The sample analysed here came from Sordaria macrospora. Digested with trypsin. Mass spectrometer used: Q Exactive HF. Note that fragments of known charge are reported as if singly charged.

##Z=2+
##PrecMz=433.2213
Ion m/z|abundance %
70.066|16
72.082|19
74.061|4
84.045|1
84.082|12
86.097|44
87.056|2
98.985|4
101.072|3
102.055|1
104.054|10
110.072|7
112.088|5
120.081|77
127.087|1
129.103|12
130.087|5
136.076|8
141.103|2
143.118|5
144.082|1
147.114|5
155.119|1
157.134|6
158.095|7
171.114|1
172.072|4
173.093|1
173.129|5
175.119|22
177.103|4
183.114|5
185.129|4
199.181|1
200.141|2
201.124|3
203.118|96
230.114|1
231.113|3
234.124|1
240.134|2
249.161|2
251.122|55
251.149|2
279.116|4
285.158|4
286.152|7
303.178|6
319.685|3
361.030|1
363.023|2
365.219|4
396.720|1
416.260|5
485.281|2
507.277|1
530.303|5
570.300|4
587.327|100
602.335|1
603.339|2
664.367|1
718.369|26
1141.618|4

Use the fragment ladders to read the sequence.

With a charge of 2+, the precursor at m/z 433.2213 amounts to 864.428 Da as a neutral molecule.

The y-ion series, read from the C-terminus, with a start of 19.018 (water plus a proton):
y1 175.119: +156.101 = R
y2 303.178: +128.059 = Q
y3 416.260: +113.082 = L/I
y4 530.303: +114.043 = N
y5 587.327: +57.024 = G
y6 718.369: +131.042 = M
Step from the final y ion to the whole peptide (MH+): 147.07 = F

matched_peptide = FMGNIQR; calculated_mass = 864.428 Da. The mass differences alone cannot distinguish L from I.

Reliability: 99%
Fragment matches: imm(Q-17) at 84.045, imm(L/I) at 86.097, imm(N) at 87.056, imm(Q) at 101.072, imm(M) at 104.054, imm(R-17) at 112.088, imm(F) at 120.081, y1-17 at 158.095, internal GN at 172.072, y1 at 175.119, a2 at 251.122, b2 at 279.116, internal GNI at 285.158, y2-17 at 286.152, y2 at 303.178, y3 at 416.260, y4 at 530.303, y5-17 at 570.300, y5 at 587.327, y6 at 718.369